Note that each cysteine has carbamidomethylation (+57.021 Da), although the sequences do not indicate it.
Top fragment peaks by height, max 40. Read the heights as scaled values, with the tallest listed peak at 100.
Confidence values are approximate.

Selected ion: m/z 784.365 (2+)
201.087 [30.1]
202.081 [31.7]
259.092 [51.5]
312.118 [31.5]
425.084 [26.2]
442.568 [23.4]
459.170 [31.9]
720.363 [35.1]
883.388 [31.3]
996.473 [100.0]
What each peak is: 996.47 [y9]; 259.09 [EE internal]; 459.17 [b4]; 202.08 [SN internal]; 312.12 [b3-H2O]; 883.39 [y8]; 201.09 [b2]
Match: EAEEILSNGSYEAR, fairly high
Molecular formula: C65H102N18O27
Theoretical neutral mass: 1566.7162 Da
Bonds covered: 4 of 13
Source protein: phenylalanine--tRNA ligase (TRIADDRAFT_27353, B3S1P5)
Protein positions: 60-73
Residues whose order the peaks leave open: E1-A2, S7-R14

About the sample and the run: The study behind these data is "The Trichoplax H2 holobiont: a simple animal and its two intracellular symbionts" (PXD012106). The specimen is from Trichoplax sp. H2. Metaproteomics of whole Trichoplax H2 animals hosting two intracellular bacterial symbionts. Pooled samples of 10 or 30 individuals were analysed to characterise symbiont physiology. No experimental contrast between conditions is designed. The sample: material: whole animals. Enzyme used for proteolysis: trypsin. Spectra were recorded on Q Exactive using HCD fragmentation.